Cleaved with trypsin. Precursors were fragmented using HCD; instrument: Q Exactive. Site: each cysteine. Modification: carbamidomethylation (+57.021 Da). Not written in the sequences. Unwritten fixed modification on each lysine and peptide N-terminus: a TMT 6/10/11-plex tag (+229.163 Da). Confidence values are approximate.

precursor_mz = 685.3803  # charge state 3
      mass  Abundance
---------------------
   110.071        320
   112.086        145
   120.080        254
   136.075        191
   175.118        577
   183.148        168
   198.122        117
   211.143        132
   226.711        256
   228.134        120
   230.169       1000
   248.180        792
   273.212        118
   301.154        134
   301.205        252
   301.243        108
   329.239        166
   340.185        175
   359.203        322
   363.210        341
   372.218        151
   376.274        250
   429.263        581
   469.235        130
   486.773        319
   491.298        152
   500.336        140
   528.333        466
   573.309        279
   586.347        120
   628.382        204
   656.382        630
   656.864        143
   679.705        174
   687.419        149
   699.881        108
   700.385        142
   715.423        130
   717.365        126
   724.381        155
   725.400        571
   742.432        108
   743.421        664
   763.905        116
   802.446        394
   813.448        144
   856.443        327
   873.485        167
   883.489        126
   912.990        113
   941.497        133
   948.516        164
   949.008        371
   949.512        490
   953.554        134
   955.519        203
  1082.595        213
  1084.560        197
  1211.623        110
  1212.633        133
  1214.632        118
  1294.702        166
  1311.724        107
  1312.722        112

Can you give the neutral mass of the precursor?
Using (m/z − 1.00728) × 3, the mass is 2053.119 Da.

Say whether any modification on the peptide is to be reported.
No modifications to list.

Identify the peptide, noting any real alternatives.
AQVQSPLEVMNIRPSR 0.99

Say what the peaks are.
{"intact tag": 230.169, "b5": 743.421, "b4": 656.382, "b2": 429.263, "y1": 175.118, "b5-H2O": 725.400, "b3": 528.333, "y6-NH3 2+": 363.210, "y7-NH3": 856.443, "y3": 359.203, "y8 2+": 486.773, "b1": 301.205, "b8": 1082.595, "y5": 628.382, "y8-NH3": 955.519, "y9-NH3": 1084.560, "internal-PLE": 340.185, "parent-NH3 3+": 679.705, "internal-PL-CO": 183.148, "y7": 873.485, "b10-H2O": 1294.702, "R-NH3 immonium": 112.086, "y14 2+": 813.448, "y12 2+ 13C": 700.385, "a3": 500.336, "b7": 953.554, "internal-PL": 211.143, "a5": 715.423, "internal-QV": 228.134, "y10": 1214.632, "a1": 273.212, "y13 2+": 763.905, "b10": 1312.722, "y6": 742.432, "y12 2+": 699.881, "y11": 1311.724}

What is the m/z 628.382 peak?
The peak at m/z 628.382 comes from y5, that is, the last 5 residues (IRPSR), charge 1+.

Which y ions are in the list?
y1, y3, y5, y6, y7, y8, y10, y11, y12, y13 and y14.